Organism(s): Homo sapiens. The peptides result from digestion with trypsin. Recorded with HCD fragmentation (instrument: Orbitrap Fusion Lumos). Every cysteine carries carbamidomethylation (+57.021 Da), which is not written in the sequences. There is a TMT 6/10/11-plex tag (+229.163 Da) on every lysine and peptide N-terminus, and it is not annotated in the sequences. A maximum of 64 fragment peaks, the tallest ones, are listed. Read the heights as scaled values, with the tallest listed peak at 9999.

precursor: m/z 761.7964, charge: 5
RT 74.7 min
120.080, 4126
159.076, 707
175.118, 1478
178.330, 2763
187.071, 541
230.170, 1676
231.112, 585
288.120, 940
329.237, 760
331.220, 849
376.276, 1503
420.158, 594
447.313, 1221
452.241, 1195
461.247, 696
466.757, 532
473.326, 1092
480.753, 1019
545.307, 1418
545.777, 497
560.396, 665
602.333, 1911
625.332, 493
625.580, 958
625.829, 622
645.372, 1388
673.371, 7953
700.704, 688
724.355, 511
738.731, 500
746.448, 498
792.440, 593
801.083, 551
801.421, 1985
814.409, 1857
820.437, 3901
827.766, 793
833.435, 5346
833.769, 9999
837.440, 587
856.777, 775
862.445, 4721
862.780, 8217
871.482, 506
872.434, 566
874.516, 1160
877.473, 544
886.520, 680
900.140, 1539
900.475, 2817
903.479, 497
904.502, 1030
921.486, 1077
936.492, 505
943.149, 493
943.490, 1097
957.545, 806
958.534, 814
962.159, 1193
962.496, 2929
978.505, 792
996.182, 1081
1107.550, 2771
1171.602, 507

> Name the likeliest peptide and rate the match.
VTN[+0.9840]GAFTGEISPGMIKDCGATWVVLGHSERR - 98%

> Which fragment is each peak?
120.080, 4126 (immonium F)
159.076, 707 (internal TG)
175.118, 1478 (y1)
178.330, 2763 (unassigned)
187.071, 541 (internal GE)
230.170, 1676 (whole tag)
231.112, 585 (unassigned)
288.120, 940 (internal TGE)
329.237, 760 (b1)
331.220, 849 (y2)
376.276, 1503 (unassigned)
420.158, 594 (unassigned)
447.313, 1221 (unassigned)
452.241, 1195 (unassigned)
461.247, 696 (unassigned)
466.757, 532 (unassigned)
473.326, 1092 (unassigned)
480.753, 1019 (unassigned)
545.307, 1418 (b3)
545.777, 497 (unassigned)
560.396, 665 (unassigned)
602.333, 1911 (b4)
625.332, 493 (unassigned)
625.580, 958 (unassigned)
625.829, 622 (unassigned)
645.372, 1388 (a5)
673.371, 7953 (b5)
700.704, 688 (y16 3+)
724.355, 511 (unassigned)
738.731, 500 (unassigned)
746.448, 498 (unassigned)
792.440, 593 (a6)
801.083, 551 (y19 3+)
801.421, 1985 (unassigned)
814.409, 1857 (y14 2+)
820.437, 3901 (b6)
827.766, 793 (unassigned)
833.435, 5346 (y20 3+)
833.769, 9999 (y20 3+ isotope)
837.440, 587 (unassigned)
856.777, 775 (unassigned)
862.445, 4721 (y21 3+)
862.780, 8217 (y21 3+ isotope)
871.482, 506 (internal PGMIKD)
872.434, 566 (unassigned)
874.516, 1160 (unassigned)
877.473, 544 (unassigned)
886.520, 680 (unassigned)
900.140, 1539 (y22 3+)
900.475, 2817 (y22 3+ isotope)
903.479, 497 (b7-H2O)
904.502, 1030 (unassigned)
921.486, 1077 (b7)
936.492, 505 (y8-NH3)
943.149, 493 (y23 3+)
943.490, 1097 (y23 3+ isotope)
957.545, 806 (unassigned)
958.534, 814 (unassigned)
962.159, 1193 (y24 3+)
962.496, 2929 (y24 3+ isotope)
978.505, 792 (b8)
996.182, 1081 (unassigned)
1107.550, 2771 (b9)
1171.602, 507 (unassigned)

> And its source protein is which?
Triosephosphate isomerase (TPI1, P60174), residues 70 to 100.

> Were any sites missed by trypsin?
2, namely after K16 and R30.

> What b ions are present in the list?
b1, b3, b4, b5, b6, b7, b8 and b9.

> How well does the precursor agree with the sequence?
-1.0 ppm, based on a calculated m/z of 761.7971.